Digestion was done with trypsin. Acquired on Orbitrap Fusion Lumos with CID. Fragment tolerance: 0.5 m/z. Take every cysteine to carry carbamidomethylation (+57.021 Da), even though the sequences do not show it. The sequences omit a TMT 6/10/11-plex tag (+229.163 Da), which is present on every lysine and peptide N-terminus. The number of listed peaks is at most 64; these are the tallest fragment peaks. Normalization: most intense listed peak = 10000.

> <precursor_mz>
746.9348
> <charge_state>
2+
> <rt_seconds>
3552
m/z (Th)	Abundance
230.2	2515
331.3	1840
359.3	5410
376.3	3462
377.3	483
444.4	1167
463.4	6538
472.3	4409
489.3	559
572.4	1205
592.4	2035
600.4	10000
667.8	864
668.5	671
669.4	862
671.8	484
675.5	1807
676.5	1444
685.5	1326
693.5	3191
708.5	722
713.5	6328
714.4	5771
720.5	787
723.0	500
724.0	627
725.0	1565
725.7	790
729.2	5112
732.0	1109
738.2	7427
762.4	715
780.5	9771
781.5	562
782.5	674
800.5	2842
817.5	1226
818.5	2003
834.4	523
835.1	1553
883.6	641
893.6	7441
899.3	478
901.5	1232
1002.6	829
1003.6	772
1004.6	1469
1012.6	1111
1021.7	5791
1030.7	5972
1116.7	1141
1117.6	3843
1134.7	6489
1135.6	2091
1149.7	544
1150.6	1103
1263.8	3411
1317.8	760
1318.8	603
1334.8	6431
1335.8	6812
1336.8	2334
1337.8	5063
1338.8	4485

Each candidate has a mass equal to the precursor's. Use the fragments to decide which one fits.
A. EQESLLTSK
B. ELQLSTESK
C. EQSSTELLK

B (ELQLSTESK). Matched b and y fragment ions: 6 for A, 16 for B and 7 for C.

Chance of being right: 99%
Marked peaks: 331.3 (a1); 359.3 (b1); 376.3 (y1); 377.3 (y1 iso1); 444.4 (a2); 463.4 (y2); 472.3 (b2); 572.4 (a3); 592.4 (y3); 600.4 (b3); 675.5 (y4-H2O); 685.5 (a4); 693.5 (y4); 713.5 (b4); 738.2 (prec-H2O++); 762.4 (y5-H2O); 780.5 (y5); 781.5 (y5 iso1); 782.5 (b5-H2O); 800.5 (b5); 883.6 (b6-H2O); 893.6 (y6); 901.5 (b6); 1002.6 (a7); 1004.6 (y7-NH3); 1012.6 (b7-H2O); 1021.7 (y7); 1030.7 (b7); 1116.7 (y8-H2O); 1117.6 (b8); 1134.7 (y8); 1135.6 (y8 iso1)